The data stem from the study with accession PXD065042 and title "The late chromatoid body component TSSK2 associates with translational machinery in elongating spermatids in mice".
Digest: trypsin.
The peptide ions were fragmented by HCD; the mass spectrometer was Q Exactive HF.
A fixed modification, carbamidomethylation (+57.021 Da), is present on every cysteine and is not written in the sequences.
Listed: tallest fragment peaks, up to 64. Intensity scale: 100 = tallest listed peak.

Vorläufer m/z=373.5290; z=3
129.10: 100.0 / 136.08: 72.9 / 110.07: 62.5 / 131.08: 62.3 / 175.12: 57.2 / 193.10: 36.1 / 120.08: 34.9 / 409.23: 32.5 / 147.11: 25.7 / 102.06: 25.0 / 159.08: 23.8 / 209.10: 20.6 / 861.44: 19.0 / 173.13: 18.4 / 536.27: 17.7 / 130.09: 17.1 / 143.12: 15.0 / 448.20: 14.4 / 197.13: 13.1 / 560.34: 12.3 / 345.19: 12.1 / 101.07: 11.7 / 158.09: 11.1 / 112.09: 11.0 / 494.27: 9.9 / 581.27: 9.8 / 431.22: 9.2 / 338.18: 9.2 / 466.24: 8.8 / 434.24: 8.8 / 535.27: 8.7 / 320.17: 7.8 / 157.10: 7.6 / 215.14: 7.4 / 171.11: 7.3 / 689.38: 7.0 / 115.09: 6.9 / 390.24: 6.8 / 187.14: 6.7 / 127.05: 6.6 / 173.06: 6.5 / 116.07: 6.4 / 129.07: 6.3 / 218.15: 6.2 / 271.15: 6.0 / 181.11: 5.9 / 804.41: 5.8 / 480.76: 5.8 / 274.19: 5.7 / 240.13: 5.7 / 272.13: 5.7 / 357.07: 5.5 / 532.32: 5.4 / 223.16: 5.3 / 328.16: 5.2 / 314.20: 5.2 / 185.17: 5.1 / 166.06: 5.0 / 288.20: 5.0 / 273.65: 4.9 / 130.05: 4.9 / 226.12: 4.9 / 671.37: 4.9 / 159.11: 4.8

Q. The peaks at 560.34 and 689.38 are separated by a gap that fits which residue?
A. The interval measures 129.04 and matches glutamate (E), residue mass 129.04.

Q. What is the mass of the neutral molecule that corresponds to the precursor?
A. (m/z − 1.00728) × 3 = 1117.565 Da.

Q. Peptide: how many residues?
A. The peptide has 11 residues.

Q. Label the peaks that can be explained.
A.
129.10  y1-H2O
131.08  a2
147.11  y1
102.06  imm. E
159.08  b2
861.44  y8
130.09  y1-NH3
560.34  y5
431.22  y8++
689.38  y6
390.24  y3
804.41  y7
480.76  y9++
240.13  b3-H2O
272.13  internal VGD
671.37  y6-H2O

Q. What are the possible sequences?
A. SAVGDEGLKDK
Match confidence: 99%

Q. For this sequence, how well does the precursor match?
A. Theoretical m/z 373.5278; mass error +3.3 ppm.